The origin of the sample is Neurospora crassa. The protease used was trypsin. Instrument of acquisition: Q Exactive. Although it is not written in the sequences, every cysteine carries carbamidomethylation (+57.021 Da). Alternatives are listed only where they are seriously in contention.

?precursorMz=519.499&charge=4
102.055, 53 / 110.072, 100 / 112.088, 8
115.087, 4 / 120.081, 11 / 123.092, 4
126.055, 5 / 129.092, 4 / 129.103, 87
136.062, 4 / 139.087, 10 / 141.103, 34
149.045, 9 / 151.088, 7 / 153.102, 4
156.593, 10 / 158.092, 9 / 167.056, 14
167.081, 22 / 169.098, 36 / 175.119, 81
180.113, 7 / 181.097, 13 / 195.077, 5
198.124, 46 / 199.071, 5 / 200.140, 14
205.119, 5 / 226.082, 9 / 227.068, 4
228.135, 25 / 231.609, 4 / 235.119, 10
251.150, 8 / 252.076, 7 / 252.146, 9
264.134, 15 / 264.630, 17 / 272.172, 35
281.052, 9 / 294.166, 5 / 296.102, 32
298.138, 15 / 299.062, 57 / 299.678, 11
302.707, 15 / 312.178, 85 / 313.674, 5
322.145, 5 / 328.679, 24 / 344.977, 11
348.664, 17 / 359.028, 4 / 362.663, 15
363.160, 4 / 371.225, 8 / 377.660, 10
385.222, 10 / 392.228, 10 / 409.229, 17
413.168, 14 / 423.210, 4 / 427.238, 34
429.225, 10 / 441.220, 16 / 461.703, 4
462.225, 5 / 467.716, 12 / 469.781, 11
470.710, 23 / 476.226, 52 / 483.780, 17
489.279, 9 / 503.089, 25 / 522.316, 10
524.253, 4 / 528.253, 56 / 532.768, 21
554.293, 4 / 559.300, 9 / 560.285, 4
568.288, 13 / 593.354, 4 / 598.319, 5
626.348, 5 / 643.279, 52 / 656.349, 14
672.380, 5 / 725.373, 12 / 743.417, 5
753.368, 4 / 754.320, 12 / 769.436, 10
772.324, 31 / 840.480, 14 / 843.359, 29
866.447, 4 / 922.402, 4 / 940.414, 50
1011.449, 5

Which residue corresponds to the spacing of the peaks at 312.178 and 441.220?
For a gap of 129.042, the match is glutamate (E), with residue mass 129.043.

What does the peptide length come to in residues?
Its length is 18 residues.

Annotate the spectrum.
102.055: immonium E
110.072: immonium H
112.088: immonium R-NH3
141.103: internal AP-CO
156.593: y2^2
158.092: y1-NH3
169.098: internal AP
175.119: y1
198.124: b2-H3PO4
200.140: internal LN-CO
228.135: internal LN
235.119: internal PH
251.150: internal HL
264.630: y4^2
294.166: y2-H2O
296.102: b2
298.138: internal PAE
312.178: y2
313.674: b6-H3PO4^2
322.145: y5^2
362.663: b6^2
377.660: y6-H2O^2
392.228: b4-H3PO4
413.168: internal PAED
423.210: y3-H2O
427.238: b8-H3PO4^2
429.225: internal PPPH
441.220: y3
461.703: y8-H2O^2
467.716: b8-NH3^2
470.710: y8^2
476.226: b8^2
483.780: b9-H3PO4^2
489.279: b5-H3PO4
524.253: b9-NH3^2
528.253: y4
532.768: b9^2
559.300: internal PPHLN
568.288: b10^2
643.279: y5
656.349: internal PPPHLN
672.380: internal PPHLNL
725.373: b14-H3PO4^2
772.324: y6
843.359: y7
922.402: y8-H2O
940.414: y8
1011.449: y9

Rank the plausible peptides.
1. KS(+79.97)PPPHLNLAPAEDSEHR (confident)

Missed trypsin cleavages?
1, located after K1.

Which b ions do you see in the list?
b2, b6, b8, b9 and b10.

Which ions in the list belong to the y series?
y1, y2, y3, y4, y5, y6, y7, y8 and y9.